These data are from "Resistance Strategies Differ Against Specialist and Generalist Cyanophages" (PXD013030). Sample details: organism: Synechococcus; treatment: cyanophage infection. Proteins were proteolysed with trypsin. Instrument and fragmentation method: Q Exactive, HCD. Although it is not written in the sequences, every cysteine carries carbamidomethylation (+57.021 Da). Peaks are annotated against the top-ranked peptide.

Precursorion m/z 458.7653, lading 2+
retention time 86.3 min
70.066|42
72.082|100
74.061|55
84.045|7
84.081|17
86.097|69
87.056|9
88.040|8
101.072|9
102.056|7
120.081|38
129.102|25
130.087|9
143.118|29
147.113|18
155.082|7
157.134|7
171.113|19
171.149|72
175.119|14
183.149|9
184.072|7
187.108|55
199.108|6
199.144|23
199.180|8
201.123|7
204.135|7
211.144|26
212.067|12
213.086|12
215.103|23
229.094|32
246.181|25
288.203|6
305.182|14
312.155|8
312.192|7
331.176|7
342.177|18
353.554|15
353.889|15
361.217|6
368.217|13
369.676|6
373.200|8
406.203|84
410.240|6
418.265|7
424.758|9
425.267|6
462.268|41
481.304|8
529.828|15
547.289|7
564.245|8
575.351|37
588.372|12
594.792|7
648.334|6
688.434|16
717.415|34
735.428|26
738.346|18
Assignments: 175.119 -> y1+ | 361.217 -> y3+ | 462.268 -> y4+ | 575.351 -> y5+ | 688.434 -> y6+ | 229.094 -> b2+ | 342.177 -> b3+ | 212.067 -> b2-NH3+ | 87.056 -> a1+ | 72.082 -> Imm-V | 74.061 -> Imm-T | 86.097 -> Imm-L/I
Top candidate: NNLITVSR (confidence 99%)
Molecular formula: C38H69N13O13 | Precursor mass error: +2.5 ppm | Observed mass: 915.516 Da | Stretches of unproven order: V6-S7
Probably co-isolated: VVEAVLTGK/2 at m/z 458.28, with 147.113 -> y1+ | 199.144 -> b2+ | 204.135 -> y2+ | 305.182 -> y3+ | 418.265 -> y4+ | 588.372 -> y6+ | 717.415 -> y7+